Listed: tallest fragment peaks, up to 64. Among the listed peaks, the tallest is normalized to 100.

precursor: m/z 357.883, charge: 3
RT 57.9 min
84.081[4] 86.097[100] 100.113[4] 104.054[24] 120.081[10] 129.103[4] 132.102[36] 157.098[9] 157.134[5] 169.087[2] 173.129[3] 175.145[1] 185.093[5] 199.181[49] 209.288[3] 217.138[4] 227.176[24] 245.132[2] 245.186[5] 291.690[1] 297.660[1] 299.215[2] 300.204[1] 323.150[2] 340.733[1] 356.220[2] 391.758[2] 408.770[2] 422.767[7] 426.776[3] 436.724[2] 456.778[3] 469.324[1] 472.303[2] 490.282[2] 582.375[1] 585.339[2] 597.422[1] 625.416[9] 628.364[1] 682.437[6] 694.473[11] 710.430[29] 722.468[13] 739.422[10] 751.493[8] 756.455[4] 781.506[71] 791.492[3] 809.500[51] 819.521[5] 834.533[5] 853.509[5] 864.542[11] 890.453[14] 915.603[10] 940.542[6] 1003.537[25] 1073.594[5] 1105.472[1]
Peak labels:
132.102,y(1) +L
185.093,b(2) +SP
157.098,b(3) 2+ +K
582.375,b(5) +LR
291.690,b(5) 2+
710.430,b(6) +Q
809.500,b(7) +V
940.542,b(8) +M
245.132,y(2)-H2O
791.492,b(7)-H2O
682.437,a(6)
781.506,a(7)
722.468,int(PKLRQV)
84.081,imm K-NH3
86.097,imm L/I
104.054,imm M
Possible peptides:
- SPKLRQVML, 0.98
Molecular formula: C47H86N14O12S
Theoretical neutral mass: 1070.6270 Da
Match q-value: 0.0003
Protein: Integrator complex subunit 8 (INTS8, Q75QN2)
Protein positions: 604-612
Neutral mass: 1070.627 Da
Residues whose order the peaks leave open: S1-P2, L4-R5

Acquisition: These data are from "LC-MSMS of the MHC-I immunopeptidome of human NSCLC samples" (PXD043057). The sample was prepared from Homo sapiens. The samples were not digested with a protease. The spectra were recorded on orbitrap.